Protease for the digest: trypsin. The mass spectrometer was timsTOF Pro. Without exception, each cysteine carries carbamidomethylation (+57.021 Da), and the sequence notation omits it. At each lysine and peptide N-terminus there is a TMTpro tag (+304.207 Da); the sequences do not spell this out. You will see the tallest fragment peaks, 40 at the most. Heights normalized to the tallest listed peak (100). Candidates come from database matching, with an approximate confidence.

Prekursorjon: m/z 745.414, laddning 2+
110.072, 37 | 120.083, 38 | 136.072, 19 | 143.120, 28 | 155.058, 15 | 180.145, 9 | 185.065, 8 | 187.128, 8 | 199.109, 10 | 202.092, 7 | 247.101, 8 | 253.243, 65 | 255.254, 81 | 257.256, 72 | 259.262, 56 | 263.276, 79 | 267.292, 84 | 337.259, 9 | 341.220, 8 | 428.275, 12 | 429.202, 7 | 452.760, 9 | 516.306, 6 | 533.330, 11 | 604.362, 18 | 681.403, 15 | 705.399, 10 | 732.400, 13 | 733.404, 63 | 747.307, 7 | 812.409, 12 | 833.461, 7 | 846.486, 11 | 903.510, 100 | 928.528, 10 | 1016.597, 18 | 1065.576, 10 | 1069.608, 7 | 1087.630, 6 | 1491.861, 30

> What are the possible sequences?
DLAEIGIAVGNN 99%

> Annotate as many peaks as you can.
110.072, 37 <unassigned> | 120.083, 38 <unassigned> | 136.072, 19 <unassigned> | 143.120, 28 <unassigned> | 155.058, 15 <unassigned> | 180.145, 9 <unassigned> | 185.065, 8 <unassigned> | 187.128, 8 <unassigned> | 199.109, 10 <unassigned> | 202.092, 7 <unassigned> | 247.101, 8 <y(2)> | 253.243, 65 <unassigned> | 255.254, 81 <unassigned> | 257.256, 72 <unassigned> | 259.262, 56 <unassigned> | 263.276, 79 <unassigned> | 267.292, 84 <unassigned> | 337.259, 9 <unassigned> | 341.220, 8 <int. GIAV> | 428.275, 12 <unassigned> | 429.202, 7 <unassigned> | 452.760, 9 <unassigned> | 516.306, 6 <unassigned> | 533.330, 11 <b(2)> | 604.362, 18 <b(3)> | 681.403, 15 <unassigned> | 705.399, 10 <unassigned> | 732.400, 13 <unassigned> | 733.404, 63 <b(4)> | 747.307, 7 <unassigned> | 812.409, 12 <unassigned> | 833.461, 7 <unassigned> | 846.486, 11 <b(5)> | 903.510, 100 <b(6)> | 928.528, 10 <unassigned> | 1016.597, 18 <b(7)> | 1065.576, 10 <unassigned> | 1069.608, 7 <unassigned> | 1087.630, 6 <b(8)> | 1491.861, 30 <unassigned>